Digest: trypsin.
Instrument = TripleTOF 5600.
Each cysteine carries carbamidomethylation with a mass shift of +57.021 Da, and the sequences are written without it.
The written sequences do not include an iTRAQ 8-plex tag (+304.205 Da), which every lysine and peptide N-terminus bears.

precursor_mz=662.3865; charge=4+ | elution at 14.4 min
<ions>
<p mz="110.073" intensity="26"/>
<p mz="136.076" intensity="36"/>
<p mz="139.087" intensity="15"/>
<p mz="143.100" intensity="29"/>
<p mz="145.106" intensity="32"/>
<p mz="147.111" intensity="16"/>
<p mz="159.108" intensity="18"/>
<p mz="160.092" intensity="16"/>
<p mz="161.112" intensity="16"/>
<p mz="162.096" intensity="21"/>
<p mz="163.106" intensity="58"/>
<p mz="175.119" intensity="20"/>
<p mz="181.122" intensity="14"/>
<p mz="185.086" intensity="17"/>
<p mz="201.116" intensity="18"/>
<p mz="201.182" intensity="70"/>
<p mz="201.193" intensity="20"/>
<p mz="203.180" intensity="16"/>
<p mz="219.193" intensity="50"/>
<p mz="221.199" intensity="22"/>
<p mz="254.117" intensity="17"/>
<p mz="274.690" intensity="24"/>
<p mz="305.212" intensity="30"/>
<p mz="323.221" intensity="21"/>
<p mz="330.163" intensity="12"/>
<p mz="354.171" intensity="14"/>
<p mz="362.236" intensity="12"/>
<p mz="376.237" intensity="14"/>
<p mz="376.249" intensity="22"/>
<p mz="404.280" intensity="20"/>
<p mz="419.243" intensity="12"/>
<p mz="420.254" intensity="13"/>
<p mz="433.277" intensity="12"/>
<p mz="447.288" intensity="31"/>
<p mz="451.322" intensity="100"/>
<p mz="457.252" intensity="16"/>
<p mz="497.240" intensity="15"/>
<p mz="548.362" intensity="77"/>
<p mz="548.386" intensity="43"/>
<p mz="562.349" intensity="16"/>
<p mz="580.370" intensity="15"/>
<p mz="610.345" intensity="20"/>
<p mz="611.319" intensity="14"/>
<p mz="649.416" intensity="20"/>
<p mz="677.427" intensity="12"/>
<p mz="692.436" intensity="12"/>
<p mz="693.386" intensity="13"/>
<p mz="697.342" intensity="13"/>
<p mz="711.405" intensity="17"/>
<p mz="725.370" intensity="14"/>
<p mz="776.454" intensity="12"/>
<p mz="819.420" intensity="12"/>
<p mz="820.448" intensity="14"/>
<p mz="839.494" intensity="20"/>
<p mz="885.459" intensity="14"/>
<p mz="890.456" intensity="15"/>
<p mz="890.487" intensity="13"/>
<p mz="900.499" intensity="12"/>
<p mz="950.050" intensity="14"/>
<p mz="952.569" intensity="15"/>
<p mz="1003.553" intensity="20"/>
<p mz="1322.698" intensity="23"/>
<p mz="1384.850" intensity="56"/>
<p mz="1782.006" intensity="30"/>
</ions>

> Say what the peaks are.
ion	m/z
y1	451.32
y2	548.36
y2++	274.69
y3	649.42
b1	376.25
b2	447.29
b3	610.35
b4	711.41
b7	1384.85
b12++	900.50
b13++	950.05
y11-NH3++	839.49
b4-H2O	693.39
b9-NH3++	776.45
b12-H2O	1782.01
Y immonium	136.08
whole tag	305.21

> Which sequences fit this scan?
AAYTQLKPSSGSVVTPK
P(correct): 0.99